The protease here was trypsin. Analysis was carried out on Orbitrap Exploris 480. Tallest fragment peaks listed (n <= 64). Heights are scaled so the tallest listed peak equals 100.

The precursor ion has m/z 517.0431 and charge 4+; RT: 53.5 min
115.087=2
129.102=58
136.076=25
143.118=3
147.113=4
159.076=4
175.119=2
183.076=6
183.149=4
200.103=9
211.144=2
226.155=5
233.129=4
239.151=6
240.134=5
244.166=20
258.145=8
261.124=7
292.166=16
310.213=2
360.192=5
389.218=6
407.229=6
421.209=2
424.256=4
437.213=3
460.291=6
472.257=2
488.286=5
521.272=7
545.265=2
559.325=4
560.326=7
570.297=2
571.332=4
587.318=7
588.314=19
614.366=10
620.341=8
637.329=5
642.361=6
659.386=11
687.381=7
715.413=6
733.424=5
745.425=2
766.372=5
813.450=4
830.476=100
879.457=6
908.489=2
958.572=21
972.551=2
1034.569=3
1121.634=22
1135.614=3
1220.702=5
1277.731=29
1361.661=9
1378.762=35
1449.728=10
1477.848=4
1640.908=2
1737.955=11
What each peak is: 129.10 y1-H2O | 136.08 imm. Y | 147.11 y1 | 159.08 int TG | 183.08 b2-NH3 | 183.15 int PL-CO | 200.10 b2 | 211.14 int PL | 226.16 y2-H2O | 233.13 int PY-CO | 240.13 int VTG-H2O | 244.17 y2 | 258.15 int VTG | 261.12 int PY | 292.17 int YK | 310.21 int PLV | 360.19 int PYV | 389.22 y3-H2O | 407.23 y3 | 421.21 int YVTG | 424.26 int PLVN | 488.29 int KPYV | 521.27 y4 | 587.32 int PLVNY | 588.31 b5 | 620.34 y5 | 659.39 a6 | 687.38 b6 | 733.42 y6 | 813.45 y7-NH3 | 830.48 y7 | 958.57 y8 | 1121.63 y9 | 1220.70 y10 | 1277.73 y11 | 1378.76 y12 | 1477.85 y13 | 1640.91 y14 | 1737.96 y15
Call: AQKPYVTGVYKPLVNYPK
Est. probability: 99%
Close rivals: none close
Modifications: none
Cleavages seen: 16 of 17
Measured neutral mass: 2064.143 Da
Cleavage: one end was not made by the enzyme
Residues whose order the peaks leave open: A1-Q2